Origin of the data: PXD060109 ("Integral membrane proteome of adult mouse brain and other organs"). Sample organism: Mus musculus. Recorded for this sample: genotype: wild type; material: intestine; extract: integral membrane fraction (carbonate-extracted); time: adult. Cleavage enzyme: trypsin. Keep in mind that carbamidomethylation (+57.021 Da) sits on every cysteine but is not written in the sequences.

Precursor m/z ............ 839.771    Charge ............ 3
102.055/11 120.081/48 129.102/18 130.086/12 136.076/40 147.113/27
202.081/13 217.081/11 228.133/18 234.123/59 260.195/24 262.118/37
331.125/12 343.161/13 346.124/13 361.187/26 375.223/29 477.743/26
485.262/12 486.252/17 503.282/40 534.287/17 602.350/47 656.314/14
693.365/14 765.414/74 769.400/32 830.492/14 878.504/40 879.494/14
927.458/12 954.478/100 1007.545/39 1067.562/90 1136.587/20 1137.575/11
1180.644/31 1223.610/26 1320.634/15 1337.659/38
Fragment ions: y1 +K (147.113), y2 +L (260.195), y3 +D (375.223), y4 +Q (503.282), y5 +V (602.350), y6 +Y (765.414), y7 +L (878.504), y8 +E (1007.545), y9 +E (1136.587), y10 +S (1223.610), y11 +N (1337.659), b2 +NF (262.118), b3 +V (361.187), b6 +ASH (656.314), b7 +I (769.400), b9 +AN (954.478), b9(2+) (477.743), b10 +I (1067.562), b10(2+) (534.287), b11 +L (1180.644), y1-H2O (129.102), y1-NH3 (130.086), y4-NH3 (486.252), y11-NH3 (1320.634), a2 (234.123), int. NS (202.081), int. SE (217.081), int. NI (228.133), int. NSE (331.125), int. VQD (343.161), int. SEE (346.124), imm(E) (102.055), imm(F) (120.081), imm(Y) (136.076)
Assignment: NFVASHIANILNSEELYVQDLK (0.99)
PTMs: none; Elemental formula: C113H177N29O36; Calculated monoisotopic mass: 2516.2911 Da; Intensity explained: 93%; Bond coverage: 17 of 21; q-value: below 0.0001; Taxon: Mus musculus; Measured neutral mass: 2516.291 Da; Stretches of unproven order: N1-F2, A4-H6, A8-N9